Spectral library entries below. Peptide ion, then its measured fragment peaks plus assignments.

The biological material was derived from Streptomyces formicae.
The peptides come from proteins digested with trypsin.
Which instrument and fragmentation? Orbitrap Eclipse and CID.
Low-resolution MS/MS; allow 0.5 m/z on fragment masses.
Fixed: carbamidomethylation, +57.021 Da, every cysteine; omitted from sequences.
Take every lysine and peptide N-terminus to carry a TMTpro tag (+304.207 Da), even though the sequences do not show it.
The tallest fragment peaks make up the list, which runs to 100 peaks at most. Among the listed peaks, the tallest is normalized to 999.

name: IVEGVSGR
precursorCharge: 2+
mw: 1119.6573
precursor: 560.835
mz: [175.09, 215.13, 230.18, 232.18, 233.18, 241.12, 258.14, 259.06, 276.16, 277.26, 284.19, 302.15, 305.17, 319.12, 390.28, 418.34, 423.31, 458.21, 463.21, 474.88, 475.30, 476.22, 485.24, 490.24, 491.30, 492.05, 502.31, 503.65, 508.12, 516.38, 517.44, 521.74, 525.60, 529.83, 530.88, 534.38, 534.83, 536.79, 538.75, 539.16, 539.97, 542.34, 542.79, 543.33, 545.14, 545.45, 545.82, 548.45, 551.84, 552.49, 604.28, 618.44, 619.35, 630.34, 631.39, 646.42, 647.43, 703.42, 704.38, 746.26, 774.55, 802.53, 803.37, 816.43, 817.41, 845.52, 846.43, 846.95, 871.47, 888.46, 889.54, 890.38, 891.53, 892.49, 902.62, 918.54, 928.50, 942.46, 945.61, 946.50, 947.49, 948.50, 959.56, 960.17, 960.56, 961.50, 962.49, 963.53, 964.51, 965.51, 966.56, 967.46, 988.44, 989.45, 990.49, 991.46, 992.37, 993.53, 994.47, 995.59]
intensity: [51, 24, 51, 49, 13, 14, 14, 39, 662, 15, 17, 61, 49, 22, 64, 254, 18, 20, 21, 13, 425, 20, 26, 43, 297, 12, 19, 13, 15, 12, 83, 14, 12, 37, 17, 47, 16, 15, 24, 21, 64, 29, 43, 49, 85, 34, 50, 12, 277, 14, 54, 19, 146, 147, 135, 417, 23, 367, 22, 12, 19, 210, 13, 75, 50, 999, 52, 15, 20, 15, 141, 15, 152, 17, 11, 15, 34, 16, 27, 165, 30, 15, 215, 24, 779, 223, 353, 919, 686, 540, 446, 34, 19, 50, 31, 45, 49, 18, 25, 21]
assignment: ["y1", "y2-NH3", null, "y2", null, null, null, null, null, null, null, "y3-NH3", null, "y3", "a1", "b1 or y4", null, null, null, null, "y5", "y5 isotope", null, null, null, null, null, null, null, null, "b2", null, null, null, null, null, null, null, null, null, null, null, null, null, null, null, null, null, "precursor-H2O^2", null, "y6", null, null, null, null, "b3", "b3 isotope", "y7", "y7 isotope", null, null, "b5", "b5 isotope", null, null, null, null, null, null, null, "b6", "b6 isotope", null, null, null, null, "b7-H2O", null, null, "b7", "b7 isotope", null, null, null, null, null, null, null, null, null, null, null, null, null, null, null, null, null, null, null]
Confidence in the match: 0.99

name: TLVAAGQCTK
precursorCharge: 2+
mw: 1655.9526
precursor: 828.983
mz: [305.24, 378.22, 388.39, 406.28, 451.31, 491.27, 501.36, 519.37, 520.43, 552.28, 590.46, 617.87, 618.44, 619.44, 688.45, 689.46, 690.47, 712.39, 714.34, 715.10, 735.16, 760.55, 761.56, 765.81, 770.70, 774.32, 774.64, 775.04, 775.39, 776.50, 783.50, 784.06, 792.86, 793.20, 793.67, 794.13, 796.90, 797.93, 799.07, 801.53, 802.16, 802.91, 806.96, 808.59, 809.05, 809.40, 810.27, 811.05, 811.67, 816.89, 817.47, 819.96, 820.40, 821.35, 834.58, 837.94, 840.39, 846.90, 879.45, 897.52, 898.32, 899.56, 945.63, 946.51, 968.52, 969.56, 970.70, 1038.56, 1039.54, 1040.40, 1077.65, 1105.57, 1115.60, 1120.58, 1138.65, 1139.64, 1206.64, 1207.67, 1224.76, 1251.72, 1252.73, 1352.68, 1425.73, 1427.85, 1428.86, 1480.80, 1481.77, 1482.75, 1483.81, 1484.73, 1496.87, 1497.82, 1498.86, 1499.41, 1499.89, 1500.88, 1501.90, 1502.83, 1503.34, 1503.99]
intensity: [32, 27, 32, 244, 129, 34, 61, 322, 36, 139, 67, 30, 640, 47, 26, 429, 46, 261, 36, 29, 23, 414, 35, 23, 29, 23, 48, 23, 30, 85, 36, 27, 39, 34, 287, 178, 25, 68, 61, 29, 49, 40, 111, 25, 27, 23, 33, 267, 26, 21, 126, 205, 127, 27, 21, 24, 72, 66, 22, 529, 37, 33, 186, 32, 553, 57, 25, 28, 999, 123, 22, 112, 27, 27, 342, 73, 157, 37, 43, 355, 53, 67, 53, 237, 23, 21, 34, 41, 33, 51, 270, 183, 230, 24, 679, 560, 496, 373, 33, 49]
assignment: [null, "a1", null, "b1", "y1", "a2", "b2-H2O", "b2", null, "y2", "a3", null, "b3", "b3 isotope", null, "b4", "b4 isotope", "y3", null, null, null, "b5", "b5 isotope", null, null, null, null, null, null, null, null, null, null, null, null, null, null, null, null, null, null, null, null, null, null, null, null, null, null, null, "b6", "precursor-H2O^2", null, null, null, null, "y4", null, "y5-H2O", "y5", "y5 isotope", null, "b7", "b7 isotope", "y6", "y6 isotope", null, null, "y7", "y7 isotope", "a8", "b8", null, "y8-H2O", "y8", "y8 isotope", "b9", "b9 isotope", null, "y9", "y9 isotope", null, null, null, null, null, null, null, null, null, null, null, null, null, null, null, null, null, null, null]
Confidence in the match: 0.99